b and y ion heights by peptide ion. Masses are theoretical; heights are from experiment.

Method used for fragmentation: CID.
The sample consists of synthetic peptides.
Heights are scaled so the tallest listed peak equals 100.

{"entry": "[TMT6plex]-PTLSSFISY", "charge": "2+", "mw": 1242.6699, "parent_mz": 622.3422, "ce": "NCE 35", "peak_mz": [975.57, 269.11, 862.49, 541.35, 1062.60, 382.20, 182.08, 529.27, 703.33, 715.42, 616.30], "int": [100, 49, 25, 13, 13, 8, 6, 4, 4, 4, 2], "annotation": ["b7", "y2", "b6", "b3", "b8", "y3", "y1", "y4", "y6", "b5", "y5"]}

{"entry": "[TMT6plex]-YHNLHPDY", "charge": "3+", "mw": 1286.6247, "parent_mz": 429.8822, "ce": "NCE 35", "peak_mz": [553.78, 448.21, 394.16, 322.67, 758.35, 757.42, 266.11, 379.68, 182.08, 530.29, 393.23, 297.11, 531.22, 644.34, 496.27], "int": [100, 98, 71, 24, 24, 22, 18, 12, 10, 10, 8, 6, 6, 6, 2], "annotation": ["b7^2", "y7^2", "y3", "b3^2", "y6", "b4", "y4^2", "y6^2", "y1", "b2", "b1", "y2", "y4", "b3", "b6^2"]}

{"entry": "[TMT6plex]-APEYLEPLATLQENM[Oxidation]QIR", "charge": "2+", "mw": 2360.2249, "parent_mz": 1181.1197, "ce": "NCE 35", "peak_mz": [932.49, 1429.75, 803.45, 527.30, 690.37, 1031.02, 1213.67, 1558.79, 1142.63, 1671.87, 1684.90, 1834.94], "int": [100, 80, 40, 20, 20, 20, 20, 20, 10, 10, 10, 10], "annotation": ["b6", "y12", "b5", "b3", "b4", "y17^2", "b9", "y13", "b8", "y14", "b13", "y15"]}

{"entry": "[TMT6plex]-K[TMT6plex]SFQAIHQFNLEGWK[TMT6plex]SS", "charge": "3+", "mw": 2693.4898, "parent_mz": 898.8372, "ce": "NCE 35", "peak_mz": [793.44, 951.54, 699.92, 1133.71, 773.45, 635.89, 830.47, 922.48, 1296.68, 781.40, 1270.77, 1020.62, 1149.61, 567.36, 510.82, 475.30, 736.42, 837.94, 1035.57, 821.53, 550.34, 873.46, 980.05, 1424.74, 712.87, 949.59, 587.43, 887.01, 1073.09, 674.46, 937.49, 1054.54, 461.75, 1561.80, 411.27, 648.84, 337.73, 397.22, 575.31, 1011.03, 1251.71, 1295.23, 294.22, 368.71, 518.29, 1398.83], "int": [100, 76, 71, 70, 59, 53, 53, 47, 47, 45, 42, 39, 39, 36, 35, 27, 26, 26, 26, 24, 21, 21, 20, 20, 17, 17, 15, 12, 11, 9, 9, 9, 8, 6, 5, 5, 3, 3, 3, 3, 3, 3, 2, 2, 2, 2], "annotation": ["y5", "b12^2", "b8^2", "b6", "b9^2", "b7^2", "b10^2", "y6", "y9", "y11^2", "b7", "b5", "y8", "b6^2", "b5^2", "b4^2", "y4", "y12^2", "y7", "b3", "y3", "y13^2", "b13^2", "y10", "y10^2", "b4", "b1", "b11^2", "b14^2", "b2", "y14^2", "y16^2", "y6^2", "y11", "b3^2", "y9^2", "b2^2", "y5^2", "y8^2", "y15^2", "b15^2", "b16^2", "b1^2", "y4^2", "y7^2", "b8"]}